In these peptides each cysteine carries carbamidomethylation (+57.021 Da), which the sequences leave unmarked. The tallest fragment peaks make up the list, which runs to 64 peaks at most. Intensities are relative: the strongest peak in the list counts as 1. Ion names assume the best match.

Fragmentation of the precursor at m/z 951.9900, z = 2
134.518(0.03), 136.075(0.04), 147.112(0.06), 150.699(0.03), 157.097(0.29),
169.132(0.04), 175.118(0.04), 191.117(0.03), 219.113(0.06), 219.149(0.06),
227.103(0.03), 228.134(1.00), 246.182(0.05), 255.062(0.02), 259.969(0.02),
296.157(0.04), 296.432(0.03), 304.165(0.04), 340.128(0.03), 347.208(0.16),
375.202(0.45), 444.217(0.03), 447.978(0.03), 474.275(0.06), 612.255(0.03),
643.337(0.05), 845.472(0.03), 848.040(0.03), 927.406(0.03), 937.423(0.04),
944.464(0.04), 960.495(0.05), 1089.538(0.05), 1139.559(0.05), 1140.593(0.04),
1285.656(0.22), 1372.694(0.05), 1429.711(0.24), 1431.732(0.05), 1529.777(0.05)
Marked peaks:
m/z 147.11: y(1)
m/z 246.18: y(2)
m/z 845.47: y(7)
m/z 960.50: y(8)
m/z 1089.54: y(9)
m/z 1285.66: y(11)
m/z 643.34: y(11)^2+
m/z 1372.69: y(12)
m/z 157.10: b(1)
m/z 228.13: b(2)
m/z 375.20: b(3)
m/z 474.28: b(4)
m/z 1429.71: b(13)
m/z 347.21: a(3)
m/z 191.12: int(AF-CO)
m/z 219.11: int(AF)
m/z 304.17: int(FVG)
Sequences that fit: {"(carb)-IAFVGSPVEDNEKDLVK": 0.99}
Elemental formula: C84H135N21O29
Calculated monoisotopic mass: 1901.9735 Da
Explained intensity: 78%
Cleavages seen: 12 of 16
From protein: 26S proteasome non-ATPase regulatory subunit 4 (PSMD4, P55036)
Protein positions: 110-126
Organism: Homo sapiens
Neutral mass: 1901.965 Da

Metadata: In terms of species, the sample is from Homo sapiens. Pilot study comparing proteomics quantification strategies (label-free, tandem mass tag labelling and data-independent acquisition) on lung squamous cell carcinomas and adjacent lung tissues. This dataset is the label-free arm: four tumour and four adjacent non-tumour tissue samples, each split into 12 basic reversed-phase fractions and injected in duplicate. Sample details: material: lung tissue; clinical group: lung squamous cell carcinoma tumor; method: label-free LC-MS/MS, Q Exactive, basic reversed-phase fractionation; fraction: bRPLC fraction 11. Fragmentation = HCD.